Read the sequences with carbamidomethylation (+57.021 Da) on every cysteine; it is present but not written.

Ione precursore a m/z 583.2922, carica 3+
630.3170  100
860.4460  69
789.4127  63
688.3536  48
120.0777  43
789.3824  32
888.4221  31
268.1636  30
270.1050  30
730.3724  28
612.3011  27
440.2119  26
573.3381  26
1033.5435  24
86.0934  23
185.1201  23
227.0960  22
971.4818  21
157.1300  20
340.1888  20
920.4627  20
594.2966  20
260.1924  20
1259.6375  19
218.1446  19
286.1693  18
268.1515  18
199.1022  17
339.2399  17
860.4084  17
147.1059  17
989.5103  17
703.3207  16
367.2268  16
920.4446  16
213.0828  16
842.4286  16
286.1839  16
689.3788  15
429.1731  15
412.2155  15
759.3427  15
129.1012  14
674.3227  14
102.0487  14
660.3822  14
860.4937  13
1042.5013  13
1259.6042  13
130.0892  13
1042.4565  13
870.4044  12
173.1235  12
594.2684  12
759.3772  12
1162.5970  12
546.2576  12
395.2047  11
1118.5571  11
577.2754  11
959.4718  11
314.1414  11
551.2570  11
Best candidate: GPDGLTAFEATDNQAIK - strong
Chemical formula: C75H118N20O28; Mass error: +7.0 ppm; Backbone bonds with an ion: 9 of 16; Source protein: Myotrophin (MTPN, P58546); Species: Homo sapiens; Observed mass: 1746.855 Da; Stretches of unproven order: G1-D3, G4-L5, T6-A7, N13-A15, I16-K17
Explained peaks:
630.3170  100 [?]
860.4460  69 [y8]
789.4127  63 [y7]
688.3536  48 [y6]
120.0777  43 [?]
789.3824  32 [?]
888.4221  31 [b9]
268.1636  30 [?]
270.1050  30 [b3]
730.3724  28 [?]
612.3011  27 [b7]
440.2119  26 [b5]
573.3381  26 [y5]
1033.5435  24 [?]
86.0934  23 [?]
185.1201  23 [?]
227.0960  22 [?]
971.4818  21 [y9-H2O]
157.1300  20 [?]
340.1888  20 [?]
920.4627  20 [?]
594.2966  20 [b7-H2O]
260.1924  20 [y2]
1259.6375  19 [?]
218.1446  19 [?]
286.1693  18 [?]
268.1515  18 [?]
199.1022  17 [?]
339.2399  17 [?]
860.4084  17 [a9]
147.1059  17 [?]
989.5103  17 [?]
703.3207  16 [?]
367.2268  16 [?]
920.4446  16 [?]
213.0828  16 [?]
842.4286  16 [y8-H2O]
286.1839  16 [?]
689.3788  15 [?]
429.1731  15 [DNQA internal]
412.2155  15 [a5]
759.3427  15 [?]
129.1012  14 [y1-H2O]
674.3227  14 [?]
102.0487  14 [?]
660.3822  14 [?]
860.4937  13 [?]
1042.5013  13 [b11-H2O]
1259.6042  13 [?]
130.0892  13 [?]
1042.4565  13 [?]
870.4044  12 [b9-H2O]
173.1235  12 [?]
594.2684  12 [?]
759.3772  12 [b8]
1162.5970  12 [?]
546.2576  12 [?]
395.2047  11 [y7++]
1118.5571  11 [y10-H2O]
577.2754  11 [prec-H2O+++]
959.4718  11 [?]
314.1414  11 [?]
551.2570  11 [?]

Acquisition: Source species: Homo sapiens. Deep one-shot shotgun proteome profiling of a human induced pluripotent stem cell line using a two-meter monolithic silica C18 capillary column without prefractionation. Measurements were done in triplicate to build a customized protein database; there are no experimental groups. Digestion protease: trypsin. Spectra were acquired on TripleTOF 5600.